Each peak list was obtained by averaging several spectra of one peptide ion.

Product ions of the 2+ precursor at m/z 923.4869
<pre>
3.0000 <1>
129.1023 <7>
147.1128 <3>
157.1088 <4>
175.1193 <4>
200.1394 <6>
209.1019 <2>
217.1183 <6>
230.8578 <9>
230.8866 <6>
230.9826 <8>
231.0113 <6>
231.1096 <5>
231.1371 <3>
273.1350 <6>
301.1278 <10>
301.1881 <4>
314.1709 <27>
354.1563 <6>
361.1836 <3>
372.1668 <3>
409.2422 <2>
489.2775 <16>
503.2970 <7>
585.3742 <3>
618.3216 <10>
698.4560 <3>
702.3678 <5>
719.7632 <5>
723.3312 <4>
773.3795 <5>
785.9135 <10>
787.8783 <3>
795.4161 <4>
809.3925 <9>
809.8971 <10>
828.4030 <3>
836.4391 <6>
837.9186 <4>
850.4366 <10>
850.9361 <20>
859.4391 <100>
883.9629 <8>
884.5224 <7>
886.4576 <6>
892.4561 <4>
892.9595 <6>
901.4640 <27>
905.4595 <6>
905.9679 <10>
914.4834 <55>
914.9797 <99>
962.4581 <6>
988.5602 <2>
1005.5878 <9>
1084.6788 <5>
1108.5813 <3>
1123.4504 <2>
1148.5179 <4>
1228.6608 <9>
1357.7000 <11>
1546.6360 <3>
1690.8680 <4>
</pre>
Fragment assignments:
* 147.1128 = y1 +K
* 489.2775 = y4 +GRE
* 618.3216 = y5 +E
* 962.4581 = y8 +NTE
* 1148.5179 = y10 +GE
* 585.3742 = b5
* 698.4560 = b6 +L
* 884.5224 = b8 +GE
* 1228.6608 = b11 +NTE
* 1357.7000 = b12 +E
* 785.9135 = b14 2+ +GR
* 850.4366 = b15 2+ +E
* 129.1023 = y1-H2O
* 836.4391 = y15-H2O 2+
* 914.4834 = precursor-H2O 2+
* 914.9797 = precursor-NH3 2+
* 850.9361 = b15 2+ 13C
Likeliest peptide: RTLTLLGENTEEGREK 0.90
Molecular formula: C76H132N24O29 | Bond coverage: 7 of 15 | Species: Escherichia coli | Order not shown by the fragments: R1-L5, G7-E8, N9-E11, G13-R14

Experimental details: The sample under study is from Escherichia coli. Fragmented using HCD.